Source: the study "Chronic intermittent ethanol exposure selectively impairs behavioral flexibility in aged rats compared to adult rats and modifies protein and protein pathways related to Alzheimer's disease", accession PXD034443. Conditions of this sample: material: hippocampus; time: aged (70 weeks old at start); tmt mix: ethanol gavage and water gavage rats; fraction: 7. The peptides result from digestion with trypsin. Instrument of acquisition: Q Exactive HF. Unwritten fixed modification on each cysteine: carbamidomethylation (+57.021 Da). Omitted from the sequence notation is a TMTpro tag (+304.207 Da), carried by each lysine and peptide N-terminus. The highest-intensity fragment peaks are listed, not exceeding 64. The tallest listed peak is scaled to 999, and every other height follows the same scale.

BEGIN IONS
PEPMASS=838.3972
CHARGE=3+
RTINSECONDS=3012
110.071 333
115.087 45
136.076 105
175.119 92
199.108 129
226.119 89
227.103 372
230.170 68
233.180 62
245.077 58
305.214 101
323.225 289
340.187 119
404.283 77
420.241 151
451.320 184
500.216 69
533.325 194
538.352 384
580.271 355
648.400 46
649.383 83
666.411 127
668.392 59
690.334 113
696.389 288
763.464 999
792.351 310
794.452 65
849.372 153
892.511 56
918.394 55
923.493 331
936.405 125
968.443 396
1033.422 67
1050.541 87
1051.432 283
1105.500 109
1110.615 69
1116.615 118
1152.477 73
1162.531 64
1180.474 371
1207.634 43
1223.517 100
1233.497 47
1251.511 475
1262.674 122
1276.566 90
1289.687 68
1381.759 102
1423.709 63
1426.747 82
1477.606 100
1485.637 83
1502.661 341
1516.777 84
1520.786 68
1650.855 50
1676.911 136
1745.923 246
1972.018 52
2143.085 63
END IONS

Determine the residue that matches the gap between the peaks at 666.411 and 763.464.
The spacing comes out at 97.053. That corresponds to proline (P), residue mass 97.053.

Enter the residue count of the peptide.
It contains 17 residues.

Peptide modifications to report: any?
No, there is none to report.

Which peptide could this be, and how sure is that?
1. DCPDGSDEAPEICPQSK: very high, 99%

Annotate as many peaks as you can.
199.108  int(PE-CO)
226.119  int(PQ)
227.103  int(PE)
245.077  int(DE)
305.214  intact tag
340.187  int(PEI)
420.241  b1
451.320  y1
500.216  int(PEIC)
538.352  y2
580.271  b2
648.400  y3-H2O
649.383  y3-NH3
666.411  y3
763.464  y4
792.351  b4
849.372  b5
918.394  b6-H2O
923.493  y5
936.405  b6
1033.422  b7-H2O
1051.432  b7
1152.477  a8
1180.474  b8
1223.517  a9
1233.497  b9-H2O
1251.511  b9
1262.674  y8
1477.606  b11

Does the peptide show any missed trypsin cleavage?
There are none.